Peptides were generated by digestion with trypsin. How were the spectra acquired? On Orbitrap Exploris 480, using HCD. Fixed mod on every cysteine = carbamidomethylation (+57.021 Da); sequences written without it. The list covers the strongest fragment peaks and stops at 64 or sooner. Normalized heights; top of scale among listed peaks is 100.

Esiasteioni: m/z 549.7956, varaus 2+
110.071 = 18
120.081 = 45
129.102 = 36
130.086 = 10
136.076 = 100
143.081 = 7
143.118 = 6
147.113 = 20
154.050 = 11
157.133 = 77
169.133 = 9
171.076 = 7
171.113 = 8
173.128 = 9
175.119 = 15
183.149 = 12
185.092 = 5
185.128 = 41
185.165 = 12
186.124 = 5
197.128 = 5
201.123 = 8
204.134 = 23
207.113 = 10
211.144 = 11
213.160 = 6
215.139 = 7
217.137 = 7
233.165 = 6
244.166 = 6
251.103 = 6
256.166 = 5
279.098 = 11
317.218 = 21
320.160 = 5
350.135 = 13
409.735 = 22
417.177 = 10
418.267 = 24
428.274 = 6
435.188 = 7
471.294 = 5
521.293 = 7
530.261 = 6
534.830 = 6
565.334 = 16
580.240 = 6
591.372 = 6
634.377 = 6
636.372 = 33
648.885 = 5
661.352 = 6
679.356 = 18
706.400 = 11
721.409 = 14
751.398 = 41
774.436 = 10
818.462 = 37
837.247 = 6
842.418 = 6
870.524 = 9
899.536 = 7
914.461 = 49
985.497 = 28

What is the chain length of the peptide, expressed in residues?
Length: 10 residues.

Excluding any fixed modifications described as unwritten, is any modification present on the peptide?
No, there is none to report.

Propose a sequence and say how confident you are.
LAYDAFTLGK
P(correct): 0.99

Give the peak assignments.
{"y1+ +K": 147.113, "y2+ +G": 204.134, "y3+ +L": 317.218, "y4+ +T": 418.267, "y5+ +F": 565.334, "y6+ +A": 636.372, "y7+ +D": 751.398, "y8+ +Y": 914.461, "y9+ +A": 985.497, "b2+ +LA": 185.128, "y1-H2O+": 129.102, "y1-NH3+": 130.086, "y2-H2O+": 186.124, "a2+": 157.133, "LG-CO internal": 143.118, "LG internal": 171.113, "TL-H2O internal": 197.128, "TL internal": 215.139, "YD-CO internal": 251.103, "YD internal": 279.098, "AFT internal": 320.160, "AYD internal": 350.135, "DAFT internal": 435.188, "immonium F": 120.081, "immonium Y": 136.076}

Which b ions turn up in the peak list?
b2.

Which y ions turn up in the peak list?
y1, y2, y3, y4, y5, y6, y7, y8 and y9.